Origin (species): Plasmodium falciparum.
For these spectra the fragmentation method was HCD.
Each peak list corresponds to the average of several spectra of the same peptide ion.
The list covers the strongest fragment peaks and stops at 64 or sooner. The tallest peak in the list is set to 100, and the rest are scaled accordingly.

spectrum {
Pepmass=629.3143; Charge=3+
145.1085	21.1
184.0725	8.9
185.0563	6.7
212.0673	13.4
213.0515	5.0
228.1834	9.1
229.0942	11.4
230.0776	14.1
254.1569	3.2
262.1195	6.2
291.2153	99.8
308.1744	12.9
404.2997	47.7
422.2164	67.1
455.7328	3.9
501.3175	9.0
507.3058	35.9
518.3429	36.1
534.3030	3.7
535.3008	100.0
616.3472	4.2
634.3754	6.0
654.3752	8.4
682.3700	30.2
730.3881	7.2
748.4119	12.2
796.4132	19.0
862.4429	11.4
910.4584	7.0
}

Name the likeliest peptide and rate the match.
{"(+144.10)-YNIFNNNDNDNLK(+144.10)": "99%"}

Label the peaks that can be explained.
145.1085 tag ion, 229.0942 int. NN, 230.0776 int. ND, 262.1195 int. FN, 291.2153 y1, 308.1744 b1, 404.2997 y2, 422.2164 b2, 501.3175 y3-NH3, 507.3058 a3, 518.3429 y3, 535.3008 b3, 616.3472 y4-NH3, 654.3752 a4, 682.3700 b4, 730.3881 y5-NH3, 796.4132 b5, 862.4429 y6, 910.4584 b6

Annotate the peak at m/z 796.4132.
m/z 796.4132 is b5: the first 5 residues (YNIFN), charge 1+.

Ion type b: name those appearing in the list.
b1, b2, b3, b4, b5 and b6.

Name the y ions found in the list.
y1, y2, y3 and y6.